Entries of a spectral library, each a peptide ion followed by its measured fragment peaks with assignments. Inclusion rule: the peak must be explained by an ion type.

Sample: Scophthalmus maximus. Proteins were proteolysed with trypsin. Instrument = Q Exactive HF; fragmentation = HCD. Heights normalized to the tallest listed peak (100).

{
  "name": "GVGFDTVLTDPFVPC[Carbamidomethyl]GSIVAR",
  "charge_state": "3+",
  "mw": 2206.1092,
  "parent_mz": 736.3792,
  "msms": [[120.08,30,"immonium F"],[129.10,7,"a2"],[133.04,2,"immonium C(cam)"],[157.10,2,"b2"],[175.12,7,"y1"],[201.12,4,"TV internal"],[213.16,2,"VL internal"],[215.14,2,"LT internal"],[217.13,5,"PF-CO internal"],[230.09,2,"PC[Carbamidomethyl]-CO internal"],[245.13,4,"PF internal"],[258.09,5,"PC[Carbamidomethyl] internal"],[360.15,2,"DPF internal"],[430.23,68,"y8++"],[476.22,2,"b5"],[479.76,4,"y9++"],[602.37,12,"y6"],[658.32,3,"b7-H2O"],[676.34,5,"b7"],[762.39,16,"y7"],[771.41,2,"b8-H2O"],[789.42,4,"b8"],[842.41,3,"y8-NH3"],[859.45,100,"y8"],[872.45,2,"b9-H2O"],[890.46,3,"b9"],[958.52,3,"y9"],[987.48,5,"b10-H2O"],[1005.49,12,"b10"],[1102.55,3,"b11"],[1202.63,2,"y11"],[1231.60,4,"b12-H2O"],[1249.60,12,"b12"],[1348.69,4,"b13"]]
}
Posterior probability: 99%

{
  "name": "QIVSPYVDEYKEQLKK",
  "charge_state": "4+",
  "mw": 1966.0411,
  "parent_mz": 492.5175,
  "msms": [[129.10,55,"y1-H2O"],[130.09,19,"y1-NH3"],[136.08,100,"immonium Y"],[147.11,38,"y1"],[187.11,9,"VS internal"],[214.16,10,"a2"],[215.10,7,"VD internal"],[242.15,9,"b2"],[245.08,9,"DE internal"],[275.21,8,"y2"],[410.24,23,"b4-H2O"],[428.26,17,"b4"],[468.78,16,"y7++"],[513.94,31,"y12+++"],[524.30,13,"y8-H2O++"],[525.30,17,"b5"],[533.30,13,"y8++"],[581.81,10,"y9-H2O++"],[582.31,10,"y9-NH3++"],[590.81,88,"y9++"],[640.35,49,"y10++"],[670.36,13,"b6-H2O"],[688.37,15,"b6"],[721.88,17,"y11++"],[722.38,18,"y11++ isotope"],[770.41,10,"y12++"],[770.91,12,"y12++ isotope"],[773.49,13,"y6"],[936.56,9,"y7"]]
}
Posterior probability: 99%

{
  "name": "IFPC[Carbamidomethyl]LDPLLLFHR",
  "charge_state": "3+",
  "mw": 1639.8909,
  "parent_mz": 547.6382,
  "msms": [[120.08,100,"immonium F"],[133.04,7,"immonium C(cam)"],[158.09,7,"y1-NH3"],[175.12,23,"y1"],[230.10,16,"PC[Carbamidomethyl]-CO internal"],[233.16,87,"a2"],[258.09,47,"PC[Carbamidomethyl] internal"],[261.16,30,"b2"],[286.67,10,"y4++"],[312.18,12,"y2"],[371.18,16,"PC[Carbamidomethyl]L internal"],[389.15,17,"C[Carbamidomethyl]LD internal"],[439.26,7,"LDPL internal"],[448.28,14,"y7++"],[459.25,47,"y3"],[460.92,12,"y11+++"],[461.25,17,"y11+++ isotope"],[486.20,61,"PC[Carbamidomethyl]LD internal"],[572.33,57,"y4"],[583.26,21,"PC[Carbamidomethyl]LDP internal"],[642.36,12,"y10++"],[685.42,47,"y5"],[690.88,56,"y11++"],[696.34,35,"PC[Carbamidomethyl]LDPL internal"],[895.55,99,"y7"],[1010.58,29,"y8"],[1123.66,23,"y9"],[1283.68,13,"y10"]]
}
Posterior probability: 99%

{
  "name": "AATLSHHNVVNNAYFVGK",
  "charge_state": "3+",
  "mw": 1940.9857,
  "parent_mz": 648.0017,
  "msms": [[110.07,20,"immonium H"],[115.09,86,"a2"],[120.08,21,"immonium F"],[129.10,40,"y1-H2O"],[136.08,27,"immonium Y"],[143.08,63,"b2"],[147.11,29,"y1"],[186.12,23,"y2-H2O"],[204.13,89,"y2"],[226.12,19,"b3-H2O"],[244.13,38,"b3"],[300.13,13,"NNA internal"],[303.20,39,"y3"],[407.70,20,"b8-H2O++"],[416.71,100,"b8++"],[450.27,31,"y4"],[457.24,17,"b9-H2O++"],[466.24,90,"b9++"],[572.80,15,"b11++"],[613.34,38,"y5"],[629.82,25,"b12++"],[642.00,19,"precursor-H2O+++"],[642.33,26,"precursor-NH3+++"],[665.34,41,"b13++"],[681.35,16,"y12++"],[681.86,16,"y12++ isotope"],[684.37,26,"y6"],[718.36,15,"b7"],[746.88,17,"b14++"],[749.88,13,"y13++"],[750.38,14,"y13++ isotope"],[793.40,38,"y14++"],[798.41,31,"y7"],[832.41,24,"b8"],[849.94,22,"y15++"],[850.44,28,"y15++ isotope"],[891.94,14,"y16-NH3++"],[895.44,13,"y8-NH3"],[900.47,46,"y16++"],[912.46,93,"y8"],[931.48,21,"b9"],[1011.52,45,"y9"],[1224.65,17,"y11"]]
}
Posterior probability: 99%